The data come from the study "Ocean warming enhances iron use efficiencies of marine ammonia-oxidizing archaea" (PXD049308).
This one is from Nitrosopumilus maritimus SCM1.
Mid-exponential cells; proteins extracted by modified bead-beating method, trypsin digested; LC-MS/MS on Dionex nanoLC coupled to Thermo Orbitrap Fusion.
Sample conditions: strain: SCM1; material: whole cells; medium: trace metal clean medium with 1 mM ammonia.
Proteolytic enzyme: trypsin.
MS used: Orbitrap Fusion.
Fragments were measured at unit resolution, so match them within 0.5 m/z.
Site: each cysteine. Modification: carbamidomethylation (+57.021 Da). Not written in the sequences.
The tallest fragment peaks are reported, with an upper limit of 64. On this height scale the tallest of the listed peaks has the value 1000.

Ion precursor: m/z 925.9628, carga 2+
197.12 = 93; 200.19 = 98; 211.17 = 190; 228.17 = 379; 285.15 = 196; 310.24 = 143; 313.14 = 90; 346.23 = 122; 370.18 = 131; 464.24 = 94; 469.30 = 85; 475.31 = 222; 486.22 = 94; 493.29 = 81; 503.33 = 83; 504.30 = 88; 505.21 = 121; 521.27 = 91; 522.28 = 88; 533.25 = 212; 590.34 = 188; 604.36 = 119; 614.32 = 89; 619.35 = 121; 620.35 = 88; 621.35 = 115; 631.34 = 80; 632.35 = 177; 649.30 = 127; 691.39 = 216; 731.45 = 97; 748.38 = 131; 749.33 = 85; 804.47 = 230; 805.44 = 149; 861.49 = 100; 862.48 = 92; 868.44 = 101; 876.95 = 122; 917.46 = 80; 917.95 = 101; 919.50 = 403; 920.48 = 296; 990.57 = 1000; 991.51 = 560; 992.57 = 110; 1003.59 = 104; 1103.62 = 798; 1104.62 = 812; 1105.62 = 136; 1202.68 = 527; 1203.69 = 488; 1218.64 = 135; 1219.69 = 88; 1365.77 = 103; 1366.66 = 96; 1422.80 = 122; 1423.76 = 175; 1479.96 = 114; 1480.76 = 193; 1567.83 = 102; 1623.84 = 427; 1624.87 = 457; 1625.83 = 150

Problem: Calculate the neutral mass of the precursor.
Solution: M = (m/z − 1.00728) × 2 = 1849.911 Da.

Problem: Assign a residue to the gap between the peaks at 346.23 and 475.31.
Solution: The peaks are 129.08 apart, matching glutamate (E) with residue mass 129.04.

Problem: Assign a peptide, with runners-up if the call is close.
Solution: VQGSGGYVIADLTDEQAK
Probability correct: 0.99

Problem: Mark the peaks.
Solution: 990.57 -> y9, 1103.62 -> y10, 991.51 -> y9 M+1, 1202.68 -> y11, 1203.69 -> y11 M+1, 1624.87 -> y16 M+1, 1623.84 -> y16, 919.50 -> y8, 228.17 -> b2, 920.48 -> y8 M+1, 804.47 -> y7, 475.31 -> y4, 691.39 -> y6, 285.15 -> b3, 211.17 -> b2-NH3, 590.34 -> y5, 632.35 -> b7-NH3, 805.44 -> y7 M+1, 748.38 -> b8, 649.30 -> b7, 346.23 -> y3, 1422.80 -> y13, 621.35 -> a7, 1365.77 -> y12, 861.49 -> b9, 200.19 -> a2 or y2-H2O, 731.45 -> b8-NH3 or y14-H2O++, 1366.66 -> y12 M+1, 486.22 -> b6, 469.30 -> b6-NH3, 631.34 -> b7-H2O

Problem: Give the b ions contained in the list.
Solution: b2, b3, b6, b7, b8 and b9.

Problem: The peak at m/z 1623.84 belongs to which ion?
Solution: It is y16 at m/z 1623.84: the last 16 residues (GSGGYVIADLTDEQAK), charge 1+.